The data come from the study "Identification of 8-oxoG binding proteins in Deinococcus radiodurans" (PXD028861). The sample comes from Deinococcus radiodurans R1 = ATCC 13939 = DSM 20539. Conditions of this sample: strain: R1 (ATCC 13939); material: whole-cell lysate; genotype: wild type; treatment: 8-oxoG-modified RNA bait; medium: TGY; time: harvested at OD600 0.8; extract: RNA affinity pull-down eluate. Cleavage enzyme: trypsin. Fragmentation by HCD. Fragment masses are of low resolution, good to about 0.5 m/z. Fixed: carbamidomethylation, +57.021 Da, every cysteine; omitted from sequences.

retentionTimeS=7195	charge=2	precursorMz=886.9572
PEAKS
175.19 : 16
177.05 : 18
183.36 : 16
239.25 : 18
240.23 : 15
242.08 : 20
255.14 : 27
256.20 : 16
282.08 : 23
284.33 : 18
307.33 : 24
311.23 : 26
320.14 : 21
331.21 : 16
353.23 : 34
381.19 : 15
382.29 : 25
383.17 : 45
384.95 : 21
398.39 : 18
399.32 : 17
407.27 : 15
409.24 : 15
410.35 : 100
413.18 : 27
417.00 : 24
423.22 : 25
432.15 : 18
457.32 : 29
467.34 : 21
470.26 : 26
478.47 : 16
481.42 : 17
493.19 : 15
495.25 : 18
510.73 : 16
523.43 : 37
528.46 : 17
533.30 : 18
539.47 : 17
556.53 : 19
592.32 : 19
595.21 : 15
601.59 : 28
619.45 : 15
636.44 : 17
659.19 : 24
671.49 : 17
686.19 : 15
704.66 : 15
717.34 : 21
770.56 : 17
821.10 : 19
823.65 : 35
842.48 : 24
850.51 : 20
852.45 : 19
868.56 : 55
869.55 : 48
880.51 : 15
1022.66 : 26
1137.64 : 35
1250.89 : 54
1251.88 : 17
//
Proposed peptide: (-17.03)-QAVAGILDAQTFEDALK [0.99]
Modifications: cyclisation to pyroglutamate on the N-terminus | Monoisotopic mass: 1771.8992 Da | Bond coverage: 9 of 16 | Protein: McrB-related protein (DR_B0143, Q9RZI5) | Protein positions: 126-142 | Neutral mass: 1771.900 Da | Order not fixed by the main ion series: Q1-A2, A9-Q10, T11-D14, A15-K17
Peak identities: y3 = 331.21, y7 = 823.65, y9 = 1022.66, y10 = 1137.64, y11 = 1250.89, b2 = 183.36, b3 = 282.08, b4 = 353.23, b5 = 410.35, b6 = 523.43, b7 = 636.44, b7-NH3 = 619.45, a5 = 382.29, y11 M+1 = 1251.88